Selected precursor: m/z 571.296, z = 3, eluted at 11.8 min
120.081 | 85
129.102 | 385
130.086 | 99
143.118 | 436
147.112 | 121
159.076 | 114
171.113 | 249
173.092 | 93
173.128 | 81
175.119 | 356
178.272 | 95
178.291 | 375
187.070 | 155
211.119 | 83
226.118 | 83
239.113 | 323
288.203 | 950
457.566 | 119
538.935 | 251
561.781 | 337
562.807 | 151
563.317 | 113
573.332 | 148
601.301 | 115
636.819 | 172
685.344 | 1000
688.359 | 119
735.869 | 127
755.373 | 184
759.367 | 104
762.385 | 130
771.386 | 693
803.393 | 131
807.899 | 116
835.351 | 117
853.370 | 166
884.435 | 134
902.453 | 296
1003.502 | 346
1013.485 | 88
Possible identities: {"AVATPAAAAAEEERQAR": "90%"}
Formula: C70H118N24O26
Bonds covered: 6 of 16
Measured neutral mass: 1710.866 Da
Order not shown by the fragments: A1-V2, A7-A16
Assigned peaks:
143.118 → a2
171.113 → b2
175.119 → y1
601.301 → y11^2+
636.819 → y12^2+
685.344 → y13^2+
735.869 → y14^2+
762.385 → y15-H2O^2+
771.386 → y15^2+

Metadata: The sample was prepared from Mus musculus. The study asks how the NMD endonuclease SMG6 acts in male germ cells and whether it links to the chromatoid body and the piRNA pathway. Testis lysates from adult mice were immunoprecipitated with anti-SMG6, anti-SMG7 or rabbit IgG control, and the bound proteins were identified by mass spectrometry. Recorded for this sample: material: chromatoid body from testis; genotype: Smg6 germ-cell conditional knockout (Ngn3-Cre); extract: DDX4 immunoprecipitation (chromatoid body isolation). The digestion used trypsin. Spectra were recorded on LTQ Orbitrap Elite using HCD fragmentation.